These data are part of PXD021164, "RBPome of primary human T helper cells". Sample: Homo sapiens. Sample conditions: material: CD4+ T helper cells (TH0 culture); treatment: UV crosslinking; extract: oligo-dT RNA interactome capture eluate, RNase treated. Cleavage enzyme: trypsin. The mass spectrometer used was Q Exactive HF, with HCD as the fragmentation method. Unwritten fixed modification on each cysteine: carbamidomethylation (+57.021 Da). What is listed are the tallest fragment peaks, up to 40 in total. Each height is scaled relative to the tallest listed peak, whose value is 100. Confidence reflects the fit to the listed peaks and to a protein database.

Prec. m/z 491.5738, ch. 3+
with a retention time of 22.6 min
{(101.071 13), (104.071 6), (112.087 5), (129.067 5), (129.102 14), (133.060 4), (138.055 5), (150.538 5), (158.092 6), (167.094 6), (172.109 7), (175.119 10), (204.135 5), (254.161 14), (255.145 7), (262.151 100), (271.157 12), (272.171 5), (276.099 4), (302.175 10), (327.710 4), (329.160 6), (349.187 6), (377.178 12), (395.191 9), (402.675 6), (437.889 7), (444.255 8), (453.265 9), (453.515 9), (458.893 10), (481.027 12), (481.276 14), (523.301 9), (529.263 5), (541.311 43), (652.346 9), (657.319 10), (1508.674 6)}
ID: RPM(ox)QQM(ox)QPTAPR (near certain)
PTMs: oxidation on M3 and oxidation on M6 | Molecular formula: C59H101N21O19S2 | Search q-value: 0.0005 | Protein's organism: Homo sapiens | Stretches of unproven order: R1-P2, M3-Q4
Fragment ions: y5-H2O(2+) at 262.151 | y5 at 541.311 | b2 at 254.161 | imm(Q) at 101.071 | y5(2+) at 271.157 | y1 at 175.119 | b5 at 657.319 | y6-NH3 at 652.346 | y5-H2O at 523.301 | y4 at 444.255 | y2-NH3 at 255.145 | y3(2+) at 172.109 | b6(2+) at 402.675 | y1-NH3 at 158.092 | b5(2+) at 329.160 | b4 at 529.263 | imm(R-NH3) at 112.087 | y2 at 272.171 | M(ox)Q internal at 276.099